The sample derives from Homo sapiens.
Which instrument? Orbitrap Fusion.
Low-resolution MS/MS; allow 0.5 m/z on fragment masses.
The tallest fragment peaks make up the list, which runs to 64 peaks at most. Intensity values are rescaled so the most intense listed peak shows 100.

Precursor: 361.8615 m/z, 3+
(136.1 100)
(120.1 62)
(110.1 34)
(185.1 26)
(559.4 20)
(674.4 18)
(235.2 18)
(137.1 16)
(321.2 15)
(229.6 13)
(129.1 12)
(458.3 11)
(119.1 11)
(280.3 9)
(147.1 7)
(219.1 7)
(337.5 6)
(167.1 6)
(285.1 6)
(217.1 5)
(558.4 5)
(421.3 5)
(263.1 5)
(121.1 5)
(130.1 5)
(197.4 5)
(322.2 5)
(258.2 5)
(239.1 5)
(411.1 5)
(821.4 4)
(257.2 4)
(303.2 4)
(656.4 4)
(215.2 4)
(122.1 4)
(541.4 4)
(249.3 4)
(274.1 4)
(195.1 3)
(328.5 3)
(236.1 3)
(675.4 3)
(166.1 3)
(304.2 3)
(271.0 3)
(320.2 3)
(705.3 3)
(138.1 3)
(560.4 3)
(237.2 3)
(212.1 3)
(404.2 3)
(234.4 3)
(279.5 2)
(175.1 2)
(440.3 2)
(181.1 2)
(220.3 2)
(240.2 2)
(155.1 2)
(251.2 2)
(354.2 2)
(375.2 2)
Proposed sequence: YVFDTHK(+8.01)R(+10.01) [0.99]
Modifications: a heavy SILAC label on K7 and a heavy SILAC label on R8
Chemical formula: C37[13C]12H72N8[15N]6O13
Theoretical neutral mass: 1082.5628 Da
Precursor mass error: -0.1 ppm
Explained intensity: 62%
From protein: Selenocysteine-specific elongation factor (EEFSEC, P57772)
Protein positions: 584-591
Precursor neutral mass: 1082.563 Da
Marked peaks: 136.1 (immonium Y); 120.1 (immonium F); 110.1 (immonium H); 185.1 (y1); 559.4 (y4); 674.4 (y5); 235.2 (a2); 321.2 (y2); 229.6 (y3 2+); 458.3 (y3); 280.3 (y4 2+); 821.4 (y6); 303.2 (y2-H2O); 675.4 (y5 isotope); 560.4 (y4 isotope); 440.3 (y3-H2O)